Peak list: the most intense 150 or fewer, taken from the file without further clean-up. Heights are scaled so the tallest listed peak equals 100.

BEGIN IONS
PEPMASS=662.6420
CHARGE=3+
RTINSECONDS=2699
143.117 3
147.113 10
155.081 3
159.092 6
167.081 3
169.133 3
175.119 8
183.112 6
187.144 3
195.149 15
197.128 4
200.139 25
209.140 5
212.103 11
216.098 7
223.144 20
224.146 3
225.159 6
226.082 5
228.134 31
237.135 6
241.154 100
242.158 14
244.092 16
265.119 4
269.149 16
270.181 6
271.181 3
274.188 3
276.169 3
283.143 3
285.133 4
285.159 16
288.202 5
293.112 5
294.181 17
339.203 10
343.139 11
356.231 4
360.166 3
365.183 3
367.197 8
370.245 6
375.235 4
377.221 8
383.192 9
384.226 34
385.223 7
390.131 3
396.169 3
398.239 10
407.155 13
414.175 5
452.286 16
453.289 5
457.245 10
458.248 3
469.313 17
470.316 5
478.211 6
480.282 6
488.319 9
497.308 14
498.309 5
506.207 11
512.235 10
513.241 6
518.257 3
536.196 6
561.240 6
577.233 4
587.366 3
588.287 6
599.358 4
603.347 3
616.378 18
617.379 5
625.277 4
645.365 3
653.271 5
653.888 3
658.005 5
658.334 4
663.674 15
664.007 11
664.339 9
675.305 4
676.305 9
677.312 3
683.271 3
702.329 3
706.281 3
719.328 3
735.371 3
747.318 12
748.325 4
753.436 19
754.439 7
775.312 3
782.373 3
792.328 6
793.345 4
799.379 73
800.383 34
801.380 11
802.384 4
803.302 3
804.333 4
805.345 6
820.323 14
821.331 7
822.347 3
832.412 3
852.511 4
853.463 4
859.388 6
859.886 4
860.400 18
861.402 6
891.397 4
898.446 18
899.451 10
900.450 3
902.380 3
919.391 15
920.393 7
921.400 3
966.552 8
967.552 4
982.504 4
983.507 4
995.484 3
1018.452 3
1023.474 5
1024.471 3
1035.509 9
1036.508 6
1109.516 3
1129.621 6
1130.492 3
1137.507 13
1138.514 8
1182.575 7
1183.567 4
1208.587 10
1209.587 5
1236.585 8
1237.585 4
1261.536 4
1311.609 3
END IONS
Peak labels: 147.113 y1 +K, 294.181 y2 +F, 457.245 y3 +Y, 588.287 y4 +M, 702.329 y5 +N, 799.379 y6 +P, 898.446 y7 +V, 1035.509 y8 +H, 518.257 y8^2, 1182.575 y9 +F, 1311.609 y10 +E, 859.388 y13^2 +NEY, 269.149 b2 +(+26.02)-EI, 383.192 b3 +N, 512.235 b4 +E, 675.305 b5 +Y, 804.333 b6 +E, 276.169 y2-18, 365.183 b3-18, 241.154 a2, 396.169 internal EFH-18, 407.155 internal NEY, 414.175 internal EFH, 506.207 internal PNMY, 536.196 internal NEYE, 653.271 internal PNMYF, 242.158 a2 13C, 458.248 y3 13C, 513.241 b4 13C, 800.383 y6 13C, 801.380 y6 13C2, 802.384 y6 13C3, 859.886 y13^2 13C, 899.451 y7 13C, 900.450 y7 13C2, 1036.508 y8 13C
Peptide candidates: {"(+26.02)-EINEYEFHVPNMYFK": "90%"}
Modified residues: an acetaldehyde adduct on the N-terminus; Monoisotopic mass: 1984.9029 Da; Error: +0.6 ppm; Matched intensity: 36%; Cleavages seen: 13 of 14; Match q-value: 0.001; Protein: Larval serum protein 1 alpha chain (Lsp1alpha, P11995); Position in protein: 762-776; Taxon: Drosophila melanogaster; Neutral mass: 1984.904 Da; Residues the ladder does not order: E1-I2

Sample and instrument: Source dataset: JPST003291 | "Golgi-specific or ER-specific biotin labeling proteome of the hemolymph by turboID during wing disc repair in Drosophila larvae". In terms of species, the sample is from Drosophila melanogaster. The study asks which fat body-derived humoral proteins, secreted through the Golgi, support wing imaginal disc repair in Drosophila larvae. Golgi-targeted (Mgat2-V5-TurboID), ER-targeted (BirA*G3-ER) or cytosolic (V5-TurboID) biotin ligases were expressed in the fat body. Biotinylated hemolymph proteins were profiled at 0 h and 6 h after genetic wing disc ablation, or without ablation, in three biological replicates. Experimental condition: material: larval hemolymph; genotype: fat body Mgat2-V5-TurboID (Golgi-targeted); treatment: wing disc ablation. The digestion used trypsin. MS instrument: Q Exactive | fragmentation: HCD.